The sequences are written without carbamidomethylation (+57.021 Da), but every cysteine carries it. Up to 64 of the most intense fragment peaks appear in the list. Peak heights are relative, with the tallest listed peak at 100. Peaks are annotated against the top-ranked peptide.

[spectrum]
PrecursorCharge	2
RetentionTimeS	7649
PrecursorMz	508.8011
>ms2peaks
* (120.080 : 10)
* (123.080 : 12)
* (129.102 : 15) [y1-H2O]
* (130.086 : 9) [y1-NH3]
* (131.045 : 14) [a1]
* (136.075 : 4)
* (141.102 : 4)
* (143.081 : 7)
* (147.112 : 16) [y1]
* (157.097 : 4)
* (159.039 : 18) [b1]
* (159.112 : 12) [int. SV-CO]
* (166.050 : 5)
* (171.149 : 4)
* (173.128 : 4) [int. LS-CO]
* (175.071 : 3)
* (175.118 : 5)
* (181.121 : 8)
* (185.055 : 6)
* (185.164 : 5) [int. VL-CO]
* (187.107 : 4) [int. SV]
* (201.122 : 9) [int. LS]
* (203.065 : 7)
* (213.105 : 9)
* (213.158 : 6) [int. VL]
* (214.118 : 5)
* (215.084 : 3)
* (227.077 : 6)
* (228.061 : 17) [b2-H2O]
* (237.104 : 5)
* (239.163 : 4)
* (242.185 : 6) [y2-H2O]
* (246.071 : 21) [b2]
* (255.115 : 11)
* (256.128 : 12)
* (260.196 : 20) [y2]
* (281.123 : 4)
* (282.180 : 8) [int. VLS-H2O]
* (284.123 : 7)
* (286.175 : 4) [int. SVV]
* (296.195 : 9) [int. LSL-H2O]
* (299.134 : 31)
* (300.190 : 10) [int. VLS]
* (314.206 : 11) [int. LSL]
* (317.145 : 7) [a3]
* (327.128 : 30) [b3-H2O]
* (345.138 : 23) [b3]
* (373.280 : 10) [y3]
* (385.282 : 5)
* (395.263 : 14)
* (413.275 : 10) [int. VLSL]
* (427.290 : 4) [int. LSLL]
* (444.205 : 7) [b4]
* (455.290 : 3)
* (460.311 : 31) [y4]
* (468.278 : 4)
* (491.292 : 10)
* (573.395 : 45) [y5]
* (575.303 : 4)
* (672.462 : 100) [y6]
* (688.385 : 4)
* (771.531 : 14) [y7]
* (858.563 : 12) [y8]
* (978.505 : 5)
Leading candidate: [+43.0058]-DSVVLSLLK 99%
Molecular formula: C45H81N11O15 | Error: -3.6 ppm | Matched intensity: 69% | Backbone bonds with an ion: 8 of 8 | Protein: Centromere/kinetochore protein zw10 homolog (ZW10, O43264) | Species: Homo sapiens | Measured neutral mass: 1015.588 Da

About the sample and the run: The sample was sourced from Homo sapiens. Sample details: run type: fraction series; strain: HEK293; material: cells; dose: 1 mg peptide; fraction: 01. Cleaved with trypsin. The fragmentation method was HCD.